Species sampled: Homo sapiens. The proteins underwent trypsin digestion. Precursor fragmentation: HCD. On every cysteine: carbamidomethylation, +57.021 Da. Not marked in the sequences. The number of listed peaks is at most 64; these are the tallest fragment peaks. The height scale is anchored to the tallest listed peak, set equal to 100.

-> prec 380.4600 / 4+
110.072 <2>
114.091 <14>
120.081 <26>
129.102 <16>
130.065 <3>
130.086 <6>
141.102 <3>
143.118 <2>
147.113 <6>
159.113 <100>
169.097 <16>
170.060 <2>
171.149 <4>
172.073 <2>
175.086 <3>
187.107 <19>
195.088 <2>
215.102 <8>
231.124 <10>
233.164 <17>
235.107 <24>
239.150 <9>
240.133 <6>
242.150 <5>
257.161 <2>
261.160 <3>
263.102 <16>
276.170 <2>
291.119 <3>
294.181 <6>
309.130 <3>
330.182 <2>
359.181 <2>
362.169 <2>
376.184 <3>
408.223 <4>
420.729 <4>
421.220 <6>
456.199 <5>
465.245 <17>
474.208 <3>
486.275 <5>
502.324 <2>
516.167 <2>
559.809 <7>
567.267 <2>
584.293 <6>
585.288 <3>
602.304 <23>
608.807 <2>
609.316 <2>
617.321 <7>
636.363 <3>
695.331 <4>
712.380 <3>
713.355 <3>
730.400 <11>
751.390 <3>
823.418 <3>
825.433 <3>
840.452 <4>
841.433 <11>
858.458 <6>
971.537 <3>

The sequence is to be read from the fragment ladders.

A precursor at m/z 380.4600 with charge 4+ means a neutral mass of 1517.811 Da.

Take water plus a proton (19.018) as the start and read the y series from the C-terminus:
y1 147.113: +128.095 = K
y2 294.181: +147.068 = F
y3 408.223: +114.042 = N
y4 465.245: +57.022 = G
y5 602.304: +137.059 = H
y6 730.400: +128.096 = K
y7 858.458: +128.058 = Q
y8 971.537: +113.079 = L/I
From the final y ion to the whole peptide (MH+): 547.28 = a gap of unknown composition

Combined: [547.28 Da]LQKHGNFK. These steps give only the mass of each gap. Leu and Ile weigh the same, so both are written L.

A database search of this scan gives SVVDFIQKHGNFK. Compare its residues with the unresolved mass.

547.28 Da is SVVDF, whose residues add up to 547.264.
The peptide's calculated mass is 1517.799 Da.

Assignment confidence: 0.90
Peaks accounted for:
- 159.113: a2
- 120.081: immonium F
- 235.107: internal DF-CO
- 602.304: y5
- 187.107: b2
- 465.245: y4
- 233.164: internal FI-CO
- 263.102: internal DF
- 129.102: y1-H2O
- 169.097: b2-H2O
- 841.433: y7-NH3
- 730.400: y6
- 215.102: internal VD
- 617.321: y10++
- 559.809: y9++
- 421.220: y7-NH3++
- 294.181: y2
- 858.458: y7
- 147.113: y1
- 130.086: y1-NH3
- 242.150: internal IQ
- 486.275: y8++
- 456.199: internal HGNF
- 408.223: y3
- 376.184: internal DFI
- 261.160: internal FI
- 309.130: internal HGN
- 971.537: y8
- 362.169: internal VDF
- 608.807: y10-NH3++
- 110.072: immonium H
- 257.161: internal QK
- 276.170: y2-H2O
- 172.073: internal GN
- 195.088: internal HG